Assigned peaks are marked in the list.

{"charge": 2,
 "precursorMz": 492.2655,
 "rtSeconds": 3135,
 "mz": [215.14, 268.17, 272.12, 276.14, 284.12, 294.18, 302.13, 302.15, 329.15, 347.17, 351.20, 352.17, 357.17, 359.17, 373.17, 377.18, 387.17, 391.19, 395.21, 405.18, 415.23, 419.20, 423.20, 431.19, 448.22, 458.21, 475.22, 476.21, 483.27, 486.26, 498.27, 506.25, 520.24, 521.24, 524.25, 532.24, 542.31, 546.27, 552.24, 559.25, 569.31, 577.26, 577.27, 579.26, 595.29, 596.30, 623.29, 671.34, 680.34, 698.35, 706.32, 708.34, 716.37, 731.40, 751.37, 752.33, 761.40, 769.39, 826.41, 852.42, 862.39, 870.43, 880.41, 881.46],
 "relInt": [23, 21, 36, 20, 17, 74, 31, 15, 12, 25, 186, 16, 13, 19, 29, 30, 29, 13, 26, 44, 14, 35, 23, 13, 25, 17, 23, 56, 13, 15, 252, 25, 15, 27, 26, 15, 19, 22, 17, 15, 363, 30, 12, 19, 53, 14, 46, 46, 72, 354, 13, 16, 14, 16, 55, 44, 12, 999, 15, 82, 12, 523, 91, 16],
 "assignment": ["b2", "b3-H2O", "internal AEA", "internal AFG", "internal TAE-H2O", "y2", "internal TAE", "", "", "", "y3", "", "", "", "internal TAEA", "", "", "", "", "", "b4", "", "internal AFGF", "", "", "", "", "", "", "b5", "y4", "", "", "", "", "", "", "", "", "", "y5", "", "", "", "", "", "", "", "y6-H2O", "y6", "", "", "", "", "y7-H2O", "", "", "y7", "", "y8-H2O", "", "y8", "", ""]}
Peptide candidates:
- LTAEAFGFK: 99%
Formula: C47H70N10O13
Calculated mass: 982.5124 Da
Explained intensity: 75%
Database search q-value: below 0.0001
Protein match: Fascin (FSCN1, Q16658)
Location: 24-32
Protein's organism: Homo sapiens
Measured neutral mass: 982.516 Da
Peptide ends: one end was not made by the enzyme
Residues the ladder does not order: F8-K9

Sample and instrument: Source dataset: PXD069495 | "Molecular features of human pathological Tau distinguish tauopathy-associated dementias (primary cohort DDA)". The material is from Homo sapiens. Sample conditions: material: cerebral cortex; clinical group: chronic traumatic encephalopathy; extract: sarkosyl-insoluble fraction. Protein cleavage by trypsin. The experiment used timsTOF Pro as its mass spectrometer.